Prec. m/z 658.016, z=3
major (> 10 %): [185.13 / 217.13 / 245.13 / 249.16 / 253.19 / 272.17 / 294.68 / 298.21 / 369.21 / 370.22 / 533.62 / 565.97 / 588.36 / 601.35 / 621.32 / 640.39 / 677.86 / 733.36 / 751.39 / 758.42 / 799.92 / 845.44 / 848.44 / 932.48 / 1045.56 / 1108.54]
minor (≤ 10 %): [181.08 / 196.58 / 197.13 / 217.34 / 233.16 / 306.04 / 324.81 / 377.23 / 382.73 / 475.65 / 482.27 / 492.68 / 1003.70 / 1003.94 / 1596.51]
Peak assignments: 588.36 y5 | 294.68 y5²⁺ | 482.27 y8²⁺ | 621.32 y10²⁺ | 677.86 y11²⁺ | 751.39 y12²⁺ | 799.92 y13²⁺ | 533.62 y13³⁺ | 848.44 y14²⁺ | 565.97 y14³⁺ | 249.16 a2 | 733.36 int(PPFLYD)
Leading candidate: LYPPFLYDFIDSGLRR, 90%
Chemical formula: C95H138N22O24
Calculated mass: 1971.0254 Da
Explained intensity: 50%
Cleavages seen: 7 of 15
Protein match: Nudix/MutT family protein (CT1802, Q8KBI5)
Organism: Chlorobaculum tepidum
Neutral mass: 1971.026 Da

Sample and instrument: Sample origin: Chlorobaculum tepidum TLS. Sample conditions: material: whole cell lysate; time: 40 hours post incubation. The sample was digested using trypsin. The data were collected using HCD fragmentation.